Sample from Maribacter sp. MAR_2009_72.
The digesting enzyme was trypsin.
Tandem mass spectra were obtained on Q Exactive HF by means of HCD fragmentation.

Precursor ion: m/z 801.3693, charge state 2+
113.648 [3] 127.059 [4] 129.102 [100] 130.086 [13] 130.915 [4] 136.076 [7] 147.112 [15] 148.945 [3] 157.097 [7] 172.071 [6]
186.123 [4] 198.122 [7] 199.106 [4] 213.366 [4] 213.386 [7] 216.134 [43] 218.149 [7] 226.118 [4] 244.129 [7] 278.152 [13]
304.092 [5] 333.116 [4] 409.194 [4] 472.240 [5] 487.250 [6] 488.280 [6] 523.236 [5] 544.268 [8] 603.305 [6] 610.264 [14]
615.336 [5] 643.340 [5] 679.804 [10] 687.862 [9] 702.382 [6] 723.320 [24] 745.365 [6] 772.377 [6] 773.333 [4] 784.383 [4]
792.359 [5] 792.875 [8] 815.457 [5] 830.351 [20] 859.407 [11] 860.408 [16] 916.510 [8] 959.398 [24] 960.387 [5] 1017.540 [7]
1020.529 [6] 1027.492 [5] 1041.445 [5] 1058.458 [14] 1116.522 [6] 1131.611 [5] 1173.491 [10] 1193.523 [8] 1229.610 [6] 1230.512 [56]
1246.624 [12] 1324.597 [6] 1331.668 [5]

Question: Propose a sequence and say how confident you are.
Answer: {"GVSKGDVEGYSNMMK": "high"}

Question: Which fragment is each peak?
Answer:
ion	m/z
a2	129.102
y11	1230.512
a3	216.134
y8	959.398
y13^2+	723.320
y7	830.351
y1	147.112
y9	1058.458
y5	610.264
y2	278.152
y1-NH3	130.086
y10	1173.491
y12^2+	679.804
b6	544.268
b12	1193.523
b2	157.097
Y immonium	136.076
b3	244.129
b8	772.377
b13	1324.597
prec-H2O^2+	792.359
y4	523.236
b7	643.340
y9-NH3	1041.445
y6	773.333
b3-H2O	226.118
int KG	186.123
y3	409.194

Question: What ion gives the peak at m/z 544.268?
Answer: The peak at m/z 544.268 is the ion b6, which here means the first 6 residues (GVSKGD), charge 1+.

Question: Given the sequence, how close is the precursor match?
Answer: The expected m/z is 801.3685, making the error +0.9 ppm.